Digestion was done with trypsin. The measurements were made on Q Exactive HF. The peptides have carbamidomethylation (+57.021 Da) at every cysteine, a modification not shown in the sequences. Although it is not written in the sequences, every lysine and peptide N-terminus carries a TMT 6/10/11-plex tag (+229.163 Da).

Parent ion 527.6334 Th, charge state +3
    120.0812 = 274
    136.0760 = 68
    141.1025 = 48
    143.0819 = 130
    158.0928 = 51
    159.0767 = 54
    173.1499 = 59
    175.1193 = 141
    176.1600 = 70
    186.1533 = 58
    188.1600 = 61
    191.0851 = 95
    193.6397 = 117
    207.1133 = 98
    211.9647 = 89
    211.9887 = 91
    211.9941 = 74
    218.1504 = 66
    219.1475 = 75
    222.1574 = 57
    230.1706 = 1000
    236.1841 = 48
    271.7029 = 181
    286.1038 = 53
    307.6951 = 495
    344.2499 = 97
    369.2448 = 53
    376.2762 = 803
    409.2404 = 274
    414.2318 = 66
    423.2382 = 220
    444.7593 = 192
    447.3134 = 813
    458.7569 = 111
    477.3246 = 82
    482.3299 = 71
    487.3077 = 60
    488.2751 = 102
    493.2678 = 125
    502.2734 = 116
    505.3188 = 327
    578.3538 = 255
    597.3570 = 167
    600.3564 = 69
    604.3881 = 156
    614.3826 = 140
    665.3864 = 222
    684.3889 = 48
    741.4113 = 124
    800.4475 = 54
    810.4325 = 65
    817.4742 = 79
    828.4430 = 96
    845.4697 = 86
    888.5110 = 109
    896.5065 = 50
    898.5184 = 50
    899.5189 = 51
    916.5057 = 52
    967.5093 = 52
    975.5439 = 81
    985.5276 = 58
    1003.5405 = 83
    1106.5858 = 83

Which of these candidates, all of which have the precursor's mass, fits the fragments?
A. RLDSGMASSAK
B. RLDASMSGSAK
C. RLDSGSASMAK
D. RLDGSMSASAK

RLDSGSASMAK, candidate C. Matched b and y ions stand at 6 for A, 6 for B, 14 for C and 6 for D.

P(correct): 99%
Peak labels:
- 230.17: intact tag
- 447.31: y2
- 376.28: y1
- 307.70: b3(2+)
- 578.35: y3
- 665.39: y4
- 423.24: b6(2+)
- 597.36: b3-NH3
- 614.38: b3
- 493.27: b8-H2O(2+)
- 741.41: b5-NH3
- 193.64: b1(2+)
- 502.27: b8(2+)
- 458.76: b7(2+)
- 888.51: a7
- 828.44: b6-NH3
- 845.47: b6
- 1003.54: b8
- 975.54: a8
- 817.47: a6
- 482.33: b2-NH3
- 414.23: b6-H2O(2+)
- 985.53: b8-H2O
- 159.08: int. SA
- 967.51: y8
- 916.51: b7
- 684.39: b4-NH3